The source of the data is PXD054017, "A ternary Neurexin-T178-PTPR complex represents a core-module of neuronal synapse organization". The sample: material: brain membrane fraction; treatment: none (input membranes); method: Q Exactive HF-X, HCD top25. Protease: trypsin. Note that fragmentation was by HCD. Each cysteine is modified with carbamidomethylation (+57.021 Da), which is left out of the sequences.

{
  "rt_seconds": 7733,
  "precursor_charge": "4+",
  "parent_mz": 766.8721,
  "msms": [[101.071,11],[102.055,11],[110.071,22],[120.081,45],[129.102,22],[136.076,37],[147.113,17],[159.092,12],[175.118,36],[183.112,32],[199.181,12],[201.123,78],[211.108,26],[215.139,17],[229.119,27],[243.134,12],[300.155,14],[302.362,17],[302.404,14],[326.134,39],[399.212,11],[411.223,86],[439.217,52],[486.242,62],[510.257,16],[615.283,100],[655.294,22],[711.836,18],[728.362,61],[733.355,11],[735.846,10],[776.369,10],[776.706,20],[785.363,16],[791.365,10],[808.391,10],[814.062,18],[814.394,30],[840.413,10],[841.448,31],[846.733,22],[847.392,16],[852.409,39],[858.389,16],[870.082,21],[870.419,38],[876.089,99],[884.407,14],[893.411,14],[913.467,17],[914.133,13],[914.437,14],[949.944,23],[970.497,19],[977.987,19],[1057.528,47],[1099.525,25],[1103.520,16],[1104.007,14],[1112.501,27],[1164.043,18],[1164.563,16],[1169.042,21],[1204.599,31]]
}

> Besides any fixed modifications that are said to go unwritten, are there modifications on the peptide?
Yes. What should be reported: cyclisation to pyroglutamate on the N-terminus.

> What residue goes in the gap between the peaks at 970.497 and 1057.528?
Delta = 87.031; match: serine (S) (residue mass 87.032).

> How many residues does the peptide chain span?
Residues: 26.

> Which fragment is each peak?
175.118 [y1] | 399.212 [y3] | 486.242 [y4] | 615.283 [y5] | 728.362 [y6] | 841.448 [y7] | 970.497 [y8] | 1057.528 [y9] | 1204.599 [y10] | 913.467 [y15 2+] | 977.987 [y16 2+] | 1099.525 [y18 2+] | 733.355 [y18 3+] | 1164.043 [y19 2+] | 776.369 [y19 3+] | 814.062 [y20 3+] | 852.409 [y21 3+] | 876.089 [y22 3+] | 211.108 [b2] | 326.134 [b3] | 439.217 [b4] | 510.257 [b5] | 1112.501 [b19 2+] | 1169.042 [b20 2+] | 1103.520 [b19-H2O 2+] | 1104.007 [b19-NH3 2+] | 183.112 [a2] | 411.223 [a4] | 201.123 [int DI-CO] | 215.139 [int TL] | 229.119 [int DI] | 243.134 [int IE] | 300.155 [int DIA] | 101.071 [immonium Q] | 102.055 [immonium E] | 110.071 [immonium H] | 120.081 [immonium F] | 776.706 [y19 3+ isotope] | 814.394 [y20 3+ isotope] | 1164.563 [y19 2+ isotope]

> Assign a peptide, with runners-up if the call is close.
[Gln->pyro-Glu]-QVDIADIENEENRHTLFSELLESSHR (prob. 99%)